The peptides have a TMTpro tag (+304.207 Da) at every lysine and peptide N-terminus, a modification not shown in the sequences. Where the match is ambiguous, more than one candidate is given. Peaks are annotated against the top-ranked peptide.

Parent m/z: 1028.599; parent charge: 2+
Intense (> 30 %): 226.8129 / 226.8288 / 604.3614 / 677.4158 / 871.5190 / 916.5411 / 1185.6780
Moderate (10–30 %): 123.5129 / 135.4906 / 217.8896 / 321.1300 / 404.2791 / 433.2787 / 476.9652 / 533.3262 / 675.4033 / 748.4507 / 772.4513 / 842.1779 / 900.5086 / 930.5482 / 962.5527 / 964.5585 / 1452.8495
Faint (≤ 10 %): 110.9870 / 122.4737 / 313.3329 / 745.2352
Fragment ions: y3 +PEK 677.4158 | y4 +A 748.4507 | y6 +PA 916.5411 | y9 +PAT 1185.6780 | b1 +V 404.2791 | b2 +E 533.3262 | b3 +A 604.3614 | b5 +PA 772.4513 | b6 +V 871.5190
Possible identities:
  VEAPAVPATPAAPEK (0.99)
Chemical formula: C81[13C]14H156N18[15N]4O27; Bond coverage: 8 of 14; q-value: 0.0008; Species: Bdellovibrio bacteriovorus; Residues the ladder does not order: P4-A5, P7-T9, P10-A11, P13-K15

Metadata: Source species: Bdellovibrio bacteriovorus HD100. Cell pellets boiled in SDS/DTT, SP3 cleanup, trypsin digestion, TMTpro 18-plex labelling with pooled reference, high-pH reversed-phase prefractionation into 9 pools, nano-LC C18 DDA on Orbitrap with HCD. The sample: strain: HD100 and K-12 MG1655; material: cell pellet; genotype: wild type; medium: Ca/HEPES buffer. Protein digestion was performed with trypsin. The mass spectrometer was Orbitrap Fusion Lumos.